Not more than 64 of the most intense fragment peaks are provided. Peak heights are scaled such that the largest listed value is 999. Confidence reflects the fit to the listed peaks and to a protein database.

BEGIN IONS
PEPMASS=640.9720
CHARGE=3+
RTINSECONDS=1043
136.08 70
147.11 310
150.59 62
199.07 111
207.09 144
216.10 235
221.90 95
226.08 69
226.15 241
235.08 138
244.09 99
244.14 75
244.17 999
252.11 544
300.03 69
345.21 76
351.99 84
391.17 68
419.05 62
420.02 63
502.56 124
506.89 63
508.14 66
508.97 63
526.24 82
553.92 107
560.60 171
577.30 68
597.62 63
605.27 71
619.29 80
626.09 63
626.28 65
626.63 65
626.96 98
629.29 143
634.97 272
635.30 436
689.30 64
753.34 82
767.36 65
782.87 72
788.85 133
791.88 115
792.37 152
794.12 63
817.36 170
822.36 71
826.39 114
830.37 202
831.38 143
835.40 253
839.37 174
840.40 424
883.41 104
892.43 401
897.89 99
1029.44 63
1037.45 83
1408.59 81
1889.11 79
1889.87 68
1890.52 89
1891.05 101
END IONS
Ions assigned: 147.11 is y1 +K; 244.17 is y2 +P; 345.21 is y3 +T; 791.88 is y14^2+; 835.40 is y15^2+ +S; 892.43 is y16^2+ +N; 252.11 is b2 +HN; 1029.44 is b9; 689.30 is b12^2+ +HPN; 753.34 is b13^2+ +Q; 788.85 is b14^2+ +A; 839.37 is b15^2+ +T; 226.15 is y2-18; 826.39 is y15-18^2+; 883.41 is y16-18^2+; 235.08 is b2-17; 830.37 is b15-18^2+; 634.97 is precursor-18^3+; 635.30 is precursor-17^3+; 244.14 is internal-SR
First choice: HNSWSSSSRHPNQATPK, very strong, 99%
Chemical formula: C80H121N29O27
Cleavages seen: 9 of 16
Organism: Homo sapiens
Residues the ladder does not order: W4-R9, H10-N12

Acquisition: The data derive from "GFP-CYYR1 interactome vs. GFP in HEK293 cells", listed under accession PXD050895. Sample origin: Homo sapiens. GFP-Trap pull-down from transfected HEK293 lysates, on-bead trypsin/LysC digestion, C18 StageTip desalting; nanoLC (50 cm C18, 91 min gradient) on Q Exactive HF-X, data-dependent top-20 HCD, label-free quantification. The sample: strain: HEK293; material: cell lysate; extract: GFP-Trap affinity pull-down. The enzyme used for digestion was trypsin. Fragmentation by HCD; spectra measured on Q Exactive HF-X.